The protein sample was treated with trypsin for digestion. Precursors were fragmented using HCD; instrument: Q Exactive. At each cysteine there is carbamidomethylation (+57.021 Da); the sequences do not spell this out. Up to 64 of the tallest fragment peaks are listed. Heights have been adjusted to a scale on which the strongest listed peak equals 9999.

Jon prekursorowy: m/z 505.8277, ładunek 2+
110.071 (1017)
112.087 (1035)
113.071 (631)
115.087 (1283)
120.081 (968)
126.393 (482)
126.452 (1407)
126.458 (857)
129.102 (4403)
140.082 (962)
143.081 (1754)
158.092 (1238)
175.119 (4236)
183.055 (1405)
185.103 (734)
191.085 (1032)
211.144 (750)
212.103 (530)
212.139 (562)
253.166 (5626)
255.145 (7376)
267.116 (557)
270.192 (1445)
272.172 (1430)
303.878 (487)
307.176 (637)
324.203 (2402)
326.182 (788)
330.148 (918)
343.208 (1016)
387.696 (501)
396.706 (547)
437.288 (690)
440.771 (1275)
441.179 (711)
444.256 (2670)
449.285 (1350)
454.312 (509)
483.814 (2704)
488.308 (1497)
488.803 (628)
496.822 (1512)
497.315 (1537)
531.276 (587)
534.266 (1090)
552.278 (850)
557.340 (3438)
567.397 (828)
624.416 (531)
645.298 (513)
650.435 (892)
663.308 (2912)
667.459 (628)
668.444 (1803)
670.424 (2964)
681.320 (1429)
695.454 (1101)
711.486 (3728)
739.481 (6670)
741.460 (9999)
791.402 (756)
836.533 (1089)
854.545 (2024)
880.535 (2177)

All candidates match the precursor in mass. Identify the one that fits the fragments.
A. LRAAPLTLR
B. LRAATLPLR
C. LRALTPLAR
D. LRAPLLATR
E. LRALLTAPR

E, that is, LRALLTAPR. b and y ions matched to peaks: 6 for A, 6 for B, 8 for C, 6 for D and 14 for E.

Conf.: 99%
Labelled peaks:
m/z 112.087: immonium R-NH3
m/z 158.092: y(1)-NH3
m/z 175.119: y(1)
m/z 253.166: b(2)-NH3
m/z 255.145: y(2)-NH3
m/z 270.192: b(2)
m/z 272.172: y(2)
m/z 324.203: b(3)-NH3
m/z 326.182: y(3)-NH3
m/z 343.208: y(3)
m/z 437.288: b(4)-NH3
m/z 440.771: y(8)-NH3++
m/z 444.256: y(4)
m/z 449.285: y(8)++
m/z 454.312: b(4)
m/z 496.822: precursor-H2O++
m/z 497.315: precursor-NH3++
m/z 557.340: y(5)
m/z 567.397: b(5)
m/z 650.435: b(6)-H2O
m/z 668.444: b(6)
m/z 670.424: y(6)
m/z 711.486: a(7)
m/z 739.481: b(7)
m/z 741.460: y(7)
m/z 836.533: b(8)
m/z 880.535: y(8)-NH3